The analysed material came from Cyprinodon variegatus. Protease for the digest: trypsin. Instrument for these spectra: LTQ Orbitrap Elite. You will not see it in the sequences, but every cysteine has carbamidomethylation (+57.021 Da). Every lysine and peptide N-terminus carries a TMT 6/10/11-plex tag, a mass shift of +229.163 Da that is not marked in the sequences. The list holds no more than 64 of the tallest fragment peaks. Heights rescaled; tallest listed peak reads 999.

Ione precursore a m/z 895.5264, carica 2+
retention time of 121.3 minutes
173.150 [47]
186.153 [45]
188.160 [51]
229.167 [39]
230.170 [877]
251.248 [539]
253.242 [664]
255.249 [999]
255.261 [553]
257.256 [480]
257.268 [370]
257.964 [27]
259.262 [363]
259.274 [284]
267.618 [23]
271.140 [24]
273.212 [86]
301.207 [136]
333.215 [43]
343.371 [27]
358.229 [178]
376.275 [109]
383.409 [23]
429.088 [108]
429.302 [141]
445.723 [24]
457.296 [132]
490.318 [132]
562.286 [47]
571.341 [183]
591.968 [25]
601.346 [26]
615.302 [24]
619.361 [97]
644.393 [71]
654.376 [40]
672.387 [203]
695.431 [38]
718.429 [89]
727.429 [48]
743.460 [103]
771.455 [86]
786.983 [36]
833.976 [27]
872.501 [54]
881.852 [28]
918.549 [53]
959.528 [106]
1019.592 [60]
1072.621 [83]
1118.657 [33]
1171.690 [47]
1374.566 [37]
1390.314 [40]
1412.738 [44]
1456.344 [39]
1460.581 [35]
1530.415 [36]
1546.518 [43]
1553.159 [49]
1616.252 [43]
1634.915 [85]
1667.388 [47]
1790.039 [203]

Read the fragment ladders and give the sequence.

The precursor has m/z 895.5264 and charge 2+, which gives a neutral mass of 1789.038 Da.

y series, C-terminal residue first, counted from water plus a proton (19.018):
y1 376.275: +357.257 = K(+229.16)
y2 490.318: +114.043 = N
y3 619.361: +129.043 = E
y4 718.429: +99.068 = V
y6 918.549: +200.120 = a gap consistent with L/I + S, or T + V
y7 1019.592: +101.043 = T
y8 1118.657: +99.065 = V
Last y ion to MH+: 671.39 = a stretch of undetermined residues

b series, reading in from the N-terminus, initial value a proton (1.007):
b1 301.207: +300.200 = A with the terminal +229.16
b2 358.229: +57.022 = G
b3 457.296: +99.067 = V
b4 571.341: +114.045 = N
b5 672.387: +101.046 = T
b6 771.455: +99.068 = V
b7 872.501: +101.046 = T
b8 959.528: +87.027 = S
b9 1072.621: +113.093 = L/I
b10 1171.690: +99.069 = V
Between the last b ion and the whole peptide (MH+ - H2O): 600.34 = a stretch of undetermined residues

This spectrum was matched to AGVNTVTSLVENK, which has a computed mass of 1789.035 Da. These steps cannot tell L from I.

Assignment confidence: 0.99
What each peak is:
intact tag 230.170
internal GVN 271.140
a1 273.212
b1 301.207
b2 358.229
y1 376.275
a3 429.302
b3 457.296
y2 490.318
b4 571.341
y3-H2O 601.346
y3 619.361
a5 644.393
b5-H2O 654.376
b5 672.387
y4 718.429
a6 743.460
b6 771.455
b7 872.501
y6 918.549
b8 959.528
y7 1019.592
b9 1072.621
y8 1118.657
b10 1171.690
prec 1790.039